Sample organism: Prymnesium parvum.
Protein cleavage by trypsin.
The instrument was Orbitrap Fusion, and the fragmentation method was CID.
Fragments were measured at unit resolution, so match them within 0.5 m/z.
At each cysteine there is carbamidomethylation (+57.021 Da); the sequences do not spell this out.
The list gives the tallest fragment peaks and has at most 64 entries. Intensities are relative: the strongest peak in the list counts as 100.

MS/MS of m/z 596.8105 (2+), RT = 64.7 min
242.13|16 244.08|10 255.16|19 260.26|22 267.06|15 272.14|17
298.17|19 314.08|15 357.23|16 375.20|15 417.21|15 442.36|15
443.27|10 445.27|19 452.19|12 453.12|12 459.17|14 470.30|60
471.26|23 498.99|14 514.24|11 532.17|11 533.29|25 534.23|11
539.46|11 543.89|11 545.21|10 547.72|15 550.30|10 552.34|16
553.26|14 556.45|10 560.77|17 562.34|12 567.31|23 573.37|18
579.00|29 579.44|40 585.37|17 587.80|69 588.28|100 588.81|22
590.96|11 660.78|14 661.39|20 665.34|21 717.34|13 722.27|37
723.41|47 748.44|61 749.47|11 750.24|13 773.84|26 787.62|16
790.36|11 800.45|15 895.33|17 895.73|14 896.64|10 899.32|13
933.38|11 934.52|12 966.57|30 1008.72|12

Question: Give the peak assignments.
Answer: 260.26 y2 +IK, 375.20 y3 +D, 533.29 y5 +SA, 661.39 y6 +Q, 748.44 y7 +S, 895.33 y8 +F, 298.17 b3 +SPL, 445.27 b4 +F, 933.38 b9, 357.23 y3-H2O, 800.45 b8-H2O, 417.21 a4, 587.80 prec-H2O^2, 534.23 y5 13C, 749.47 y7 13C

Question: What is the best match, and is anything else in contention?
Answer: SPLFSQSADIK
Match probability: 99%

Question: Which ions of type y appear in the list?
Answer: y2, y3, y5, y6, y7 and y8.

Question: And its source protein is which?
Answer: Protein transport protein SEC24 (AB1Y20_007747, A0AB34ISS6), residues 699 to 709.

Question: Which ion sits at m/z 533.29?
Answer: m/z 533.29 is y5: the last 5 residues (SADIK), charge 1+.

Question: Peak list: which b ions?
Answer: b3, b4 and b9.